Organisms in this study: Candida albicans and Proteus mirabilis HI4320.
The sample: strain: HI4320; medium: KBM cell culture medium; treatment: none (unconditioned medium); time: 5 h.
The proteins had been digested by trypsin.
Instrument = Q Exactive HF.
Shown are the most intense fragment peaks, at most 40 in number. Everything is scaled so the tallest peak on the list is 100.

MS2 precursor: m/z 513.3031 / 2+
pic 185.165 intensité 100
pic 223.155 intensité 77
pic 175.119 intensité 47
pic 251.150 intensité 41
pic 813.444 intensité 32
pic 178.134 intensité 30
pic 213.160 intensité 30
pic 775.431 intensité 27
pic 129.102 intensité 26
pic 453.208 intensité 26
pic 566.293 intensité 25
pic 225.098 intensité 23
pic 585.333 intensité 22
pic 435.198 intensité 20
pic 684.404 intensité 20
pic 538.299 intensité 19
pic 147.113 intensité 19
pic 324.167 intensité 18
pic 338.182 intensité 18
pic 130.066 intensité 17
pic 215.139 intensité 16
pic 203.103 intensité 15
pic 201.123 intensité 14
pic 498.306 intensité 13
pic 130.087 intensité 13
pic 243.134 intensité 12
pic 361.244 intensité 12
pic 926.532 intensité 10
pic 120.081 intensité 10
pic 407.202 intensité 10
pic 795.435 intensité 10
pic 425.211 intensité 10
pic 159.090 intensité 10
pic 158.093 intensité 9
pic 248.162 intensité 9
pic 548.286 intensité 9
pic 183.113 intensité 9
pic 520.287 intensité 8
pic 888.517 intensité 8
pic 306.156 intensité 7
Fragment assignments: 185.165 (a2) | 813.444 (y7) | 213.160 (b2) | 129.102 (y1-H2O) | 453.208 (int. EVSH) | 585.333 (y5) | 684.404 (y6) | 147.113 (y1) | 324.167 (int. VSH) | 338.182 (int. SHL) | 498.306 (y4) | 130.087 (y1-NH3) | 361.244 (y3) | 926.532 (y8) | 795.435 (y7-H2O) | 248.162 (y2) | 306.156 (int. VSH-H2O)
Candidate sequences: {"VLEVSHLTK": "99%"}
Modifications: none | Monoisotopic mass: 1024.5917 Da | Matched intensity: 45% | Bond coverage: 8 of 8 | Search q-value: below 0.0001 | Observed mass: 1024.592 Da | Residues the ladder does not order: none